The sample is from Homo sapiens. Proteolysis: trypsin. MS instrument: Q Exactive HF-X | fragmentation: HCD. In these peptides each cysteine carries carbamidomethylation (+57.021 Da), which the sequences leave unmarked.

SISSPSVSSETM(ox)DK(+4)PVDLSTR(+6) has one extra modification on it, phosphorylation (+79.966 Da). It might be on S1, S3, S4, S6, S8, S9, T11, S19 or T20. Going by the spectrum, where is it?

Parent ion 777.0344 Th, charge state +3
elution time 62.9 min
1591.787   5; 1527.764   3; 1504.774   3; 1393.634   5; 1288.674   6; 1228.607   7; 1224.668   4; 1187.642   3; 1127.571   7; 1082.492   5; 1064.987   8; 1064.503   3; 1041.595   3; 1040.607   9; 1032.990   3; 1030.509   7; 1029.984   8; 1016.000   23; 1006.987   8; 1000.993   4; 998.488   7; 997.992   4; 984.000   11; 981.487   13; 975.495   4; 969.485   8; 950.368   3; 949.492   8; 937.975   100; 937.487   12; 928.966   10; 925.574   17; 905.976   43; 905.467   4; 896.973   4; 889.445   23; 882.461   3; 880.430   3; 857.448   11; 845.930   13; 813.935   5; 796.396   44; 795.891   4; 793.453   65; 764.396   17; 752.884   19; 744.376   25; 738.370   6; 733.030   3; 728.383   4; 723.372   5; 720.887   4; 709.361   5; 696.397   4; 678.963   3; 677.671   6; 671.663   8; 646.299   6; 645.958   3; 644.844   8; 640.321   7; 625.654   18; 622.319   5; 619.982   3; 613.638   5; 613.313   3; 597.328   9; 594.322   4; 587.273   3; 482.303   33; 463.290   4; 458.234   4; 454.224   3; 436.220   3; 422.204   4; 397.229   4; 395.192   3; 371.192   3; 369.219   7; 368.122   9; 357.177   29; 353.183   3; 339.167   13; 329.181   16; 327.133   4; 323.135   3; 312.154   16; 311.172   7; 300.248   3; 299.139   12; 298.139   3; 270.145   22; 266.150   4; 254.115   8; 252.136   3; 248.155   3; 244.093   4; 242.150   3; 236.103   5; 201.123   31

There is a fit between b3 at 368.122 and y18++ at 981.487 and S3, and none between b3 at 368.122 and y18++ at 981.487 and S4. ion(s): b2 at 201.123 and y19++ at 1064.987 | fits: S3 | does not fit: S1. S3 accounts for y16++ at 889.445, y17++ at 937.975 and y18++ at 981.487, which S6 cannot do. The modification is assigned to S3: SIS(ph)SPSVSSETM(ox)DK(+4)PVDLSTR(+6).

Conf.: 95%
Identified fragments:
| m/z | ion |
|---|---|
| 369.219 | y3 |
| 482.303 | y4 |
| 597.328 | y5 |
| 696.397 | y6 |
| 793.453 | y7 |
| 397.229 | y7++ |
| 925.574 | y8 |
| 463.290 | y8++ |
| 1040.607 | y9 |
| 1187.642 | y10 |
| 594.322 | y10++ |
| 1288.674 | y11 |
| 644.844 | y11++ |
| 709.361 | y12++ |
| 1504.774 | y13 |
| 752.884 | y13++ |
| 1591.787 | y14 |
| 796.396 | y14++ |
| 845.930 | y15++ |
| 889.445 | y16++ |
| 937.975 | y17++ |
| 981.487 | y18++ |
| 1064.987 | y19++ |
| 201.123 | b2 |
| 368.122 | b3 |
| 720.887 | y13-CH4SO++ |
| 764.396 | y14-CH4SO++ |
| 813.935 | y15-CH4SO++ |
| 857.448 | y16-CH4SO++ |
| 880.430 | y16-H2O++ |
| 905.976 | y17-CH4SO++ |
| 928.966 | y17-H2O++ |
| 949.492 | y18-CH4SO++ |
| 1016.000 | y19-H3PO4++ |
| 1032.990 | y19-CH4SO++ |
| 270.145 | b3-H3PO4 |
| 357.177 | b4-H3PO4 |
| 454.224 | b5-H3PO4 |
| 640.321 | b7-H3PO4 |
| 744.376 | p-H3PO4+++ |
| 248.155 | internal DK(+4) |
| 312.154 | internal PVD |
| 371.192 | internal SPSV |
| 395.192 | internal M(ox)DK(+4) |